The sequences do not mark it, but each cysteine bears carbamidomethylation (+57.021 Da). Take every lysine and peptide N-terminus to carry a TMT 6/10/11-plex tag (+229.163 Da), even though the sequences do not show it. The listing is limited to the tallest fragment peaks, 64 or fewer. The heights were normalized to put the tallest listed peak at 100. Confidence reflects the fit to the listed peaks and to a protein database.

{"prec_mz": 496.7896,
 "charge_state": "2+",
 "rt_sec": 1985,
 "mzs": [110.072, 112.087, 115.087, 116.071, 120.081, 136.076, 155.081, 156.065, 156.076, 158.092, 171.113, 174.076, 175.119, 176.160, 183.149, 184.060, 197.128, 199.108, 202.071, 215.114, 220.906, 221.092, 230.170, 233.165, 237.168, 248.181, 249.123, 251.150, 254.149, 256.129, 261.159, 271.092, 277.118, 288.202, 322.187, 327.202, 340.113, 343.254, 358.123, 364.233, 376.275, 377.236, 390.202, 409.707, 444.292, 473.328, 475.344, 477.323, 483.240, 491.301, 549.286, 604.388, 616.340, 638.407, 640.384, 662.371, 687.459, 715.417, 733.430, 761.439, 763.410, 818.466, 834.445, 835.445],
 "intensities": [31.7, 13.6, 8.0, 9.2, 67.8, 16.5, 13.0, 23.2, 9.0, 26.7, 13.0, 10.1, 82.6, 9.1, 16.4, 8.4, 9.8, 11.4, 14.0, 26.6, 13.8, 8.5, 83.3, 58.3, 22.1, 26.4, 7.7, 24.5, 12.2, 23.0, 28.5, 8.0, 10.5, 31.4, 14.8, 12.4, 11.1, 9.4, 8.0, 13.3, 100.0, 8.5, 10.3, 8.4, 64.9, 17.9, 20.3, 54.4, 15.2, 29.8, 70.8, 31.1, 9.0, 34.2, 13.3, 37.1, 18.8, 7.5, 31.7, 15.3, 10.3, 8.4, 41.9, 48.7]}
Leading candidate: FGDLVGR 0.95
Modified residues: only the fixed ones
Molecular formula: C42[13C]4H74N11[15N]O12
Precursor error: -0.7 ppm
Share of listed intensity explained: 33%
Bond coverage: 5 of 6
Protein: (Fe-S)-binding protein (DQK91_18495, A0A6P1ZBJ0)
Position in protein: 196-202
Observed mass: 991.565 Da
Residues the ladder does not order: G2-D3
Peak annotations: 112.09 -> imm. R-NH3, 120.08 -> imm. F, 158.09 -> y1-NH3, 175.12 -> y1, 215.11 -> y2-NH3, 230.17 -> cleaved tag, 377.24 -> b1, 444.29 -> y4, 549.29 -> b3, 616.34 -> y6, 662.37 -> b4, 761.44 -> b5, 818.47 -> b6

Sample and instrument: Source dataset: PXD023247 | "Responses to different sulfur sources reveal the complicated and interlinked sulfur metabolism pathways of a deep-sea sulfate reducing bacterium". The biological material was derived from Oceanidesulfovibrio marinus. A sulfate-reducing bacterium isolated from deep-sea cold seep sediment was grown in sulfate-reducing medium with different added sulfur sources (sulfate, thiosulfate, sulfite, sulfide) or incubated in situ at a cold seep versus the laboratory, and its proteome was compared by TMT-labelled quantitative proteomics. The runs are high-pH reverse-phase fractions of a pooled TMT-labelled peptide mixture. Conditions of this sample: run type: fraction series; strain: CS1; material: cells. Protein digestion was performed with trypsin. These are HCD spectra acquired on Q Exactive Plus.